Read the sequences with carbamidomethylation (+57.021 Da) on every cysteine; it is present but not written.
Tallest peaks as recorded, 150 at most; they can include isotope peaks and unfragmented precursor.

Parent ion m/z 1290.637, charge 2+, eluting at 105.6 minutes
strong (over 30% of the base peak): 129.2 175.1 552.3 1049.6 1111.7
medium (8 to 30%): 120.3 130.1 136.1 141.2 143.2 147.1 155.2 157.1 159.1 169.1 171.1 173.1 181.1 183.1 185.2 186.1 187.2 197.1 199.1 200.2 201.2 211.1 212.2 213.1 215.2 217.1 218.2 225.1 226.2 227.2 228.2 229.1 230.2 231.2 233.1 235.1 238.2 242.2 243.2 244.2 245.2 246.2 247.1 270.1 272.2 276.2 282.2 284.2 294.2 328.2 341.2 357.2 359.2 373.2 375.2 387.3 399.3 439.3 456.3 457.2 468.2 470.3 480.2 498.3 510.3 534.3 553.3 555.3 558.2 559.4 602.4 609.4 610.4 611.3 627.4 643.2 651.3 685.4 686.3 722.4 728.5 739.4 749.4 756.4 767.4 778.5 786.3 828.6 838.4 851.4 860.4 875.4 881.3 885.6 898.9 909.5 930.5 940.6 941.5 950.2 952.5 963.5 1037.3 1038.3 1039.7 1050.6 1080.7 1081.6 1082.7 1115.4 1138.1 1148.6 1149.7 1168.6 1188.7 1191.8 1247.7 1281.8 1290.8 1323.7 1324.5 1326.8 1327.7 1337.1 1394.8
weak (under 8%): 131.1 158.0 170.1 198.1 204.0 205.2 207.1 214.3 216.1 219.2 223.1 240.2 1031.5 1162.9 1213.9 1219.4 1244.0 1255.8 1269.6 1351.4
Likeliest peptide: AYGSAGFLQYQFVVPTEAVEEFK
Conf.: very high, 99%
Modified residues: none; Molecular formula: C122H174N26O36; Intensity explained: 22%; Cleavages seen: 13 of 22; Source protein: Decaprenylphosphoryl-beta-D-ribose oxidase (dprE1, A0R607); Residues: 325-347; Precursor neutral mass: 2579.259 Da; Order taken from the database: A1-Y2, G3-L8, Q9-Q11
Ion assignments: imm(F) = 120.3; y(1)-H2O = 129.2; imm(Y) = 136.1; y(1) = 147.1; a(2) = 207.1; b(2)-H2O = 217.1; b(2) = 235.1; y(2) = 294.2; y(4)-H2O = 534.3; y(4) = 552.3; y(5) = 651.3; y(6) = 722.4; b(8)-H2O = 749.4; b(8) = 767.4; y(7) = 851.4; y(8) = 952.5; y(9)-H2O = 1031.5; y(9) = 1049.6; y(9) iso1 = 1050.6; y(10) = 1148.6; y(10) iso1 = 1149.7; b(11)-H2O = 1168.6; y(11) = 1247.7; precursor-H2O^2 = 1281.8; y(12) = 1394.8

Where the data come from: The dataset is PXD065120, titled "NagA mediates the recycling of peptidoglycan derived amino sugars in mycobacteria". The sample was obtained from Mycolicibacterium smegmatis. Recorded for this sample: material: whole cells; medium: Middlebrook 7H9; time: mid-exponential phase (OD600 0.8); genotype: wild type. The peptides come from proteins digested with trypsin. Spectrometer: Orbitrap Fusion. Fragment tolerance: 0.5 m/z.